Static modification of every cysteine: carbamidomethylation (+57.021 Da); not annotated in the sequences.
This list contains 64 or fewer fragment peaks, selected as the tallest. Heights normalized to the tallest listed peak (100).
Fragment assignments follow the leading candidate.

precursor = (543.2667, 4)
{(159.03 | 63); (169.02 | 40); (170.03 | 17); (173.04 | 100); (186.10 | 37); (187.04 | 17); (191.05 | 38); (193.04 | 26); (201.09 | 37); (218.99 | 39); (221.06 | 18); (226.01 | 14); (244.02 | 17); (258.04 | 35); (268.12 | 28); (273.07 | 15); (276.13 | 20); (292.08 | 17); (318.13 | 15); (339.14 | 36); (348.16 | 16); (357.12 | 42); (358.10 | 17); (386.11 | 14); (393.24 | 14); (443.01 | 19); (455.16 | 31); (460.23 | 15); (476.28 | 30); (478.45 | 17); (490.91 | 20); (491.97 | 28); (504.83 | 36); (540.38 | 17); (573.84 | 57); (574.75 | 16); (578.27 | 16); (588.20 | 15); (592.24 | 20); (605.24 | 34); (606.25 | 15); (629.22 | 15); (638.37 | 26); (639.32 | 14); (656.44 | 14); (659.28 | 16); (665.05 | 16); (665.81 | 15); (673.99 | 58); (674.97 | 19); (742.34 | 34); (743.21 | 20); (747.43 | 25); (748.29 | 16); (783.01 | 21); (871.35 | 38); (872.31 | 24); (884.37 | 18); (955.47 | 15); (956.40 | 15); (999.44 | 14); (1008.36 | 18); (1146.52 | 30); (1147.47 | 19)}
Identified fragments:
268.12 y2 +LK[+8.0142]
339.14 y3 +A
476.28 y4 +H
605.24 y5 +E
742.34 y6 +H
871.35 y7 +E
999.44 y8 +Q
1146.52 y9 +F
573.84 y9(2+)
638.37 y10(2+) +E
673.99 y11(2+) +A
747.43 y12(2+) +F
783.01 y13(2+) +A
186.10 b2 +GQ
273.07 b3 +S
386.11 b4 +L
443.01 b5 +G
1008.36 b18(2+)
169.02 b2-NH3
659.28 b7-H2O
578.27 a6
588.20 b6-H2O or y5-NH3
743.21 y6 13C
872.31 y7 13C
1147.47 y9 13C
Proposed peptide: GQSLGYAFAEFQEHEHALK[+8.0142]
Posterior probability: 99%
Formula: C92[13C]6H140N24[15N]2O30 | Precursor error: +0.3 ppm | Matched intensity: 42% | Bonds covered: 17 of 18 | Protein match: RNA-binding protein 28 (RBM28, Q9NW13) | Residues: 537-555 | Organism: Homo sapiens | Measured neutral mass: 2169.038 Da | Stretches of unproven order: G1-Q2

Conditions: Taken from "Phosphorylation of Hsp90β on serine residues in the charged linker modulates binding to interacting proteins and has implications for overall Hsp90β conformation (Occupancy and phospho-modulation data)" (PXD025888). The sample was obtained from Homo sapiens. Source instrument: Orbitrap Fusion. The fragment scans are low resolution (about ±0.5 m/z).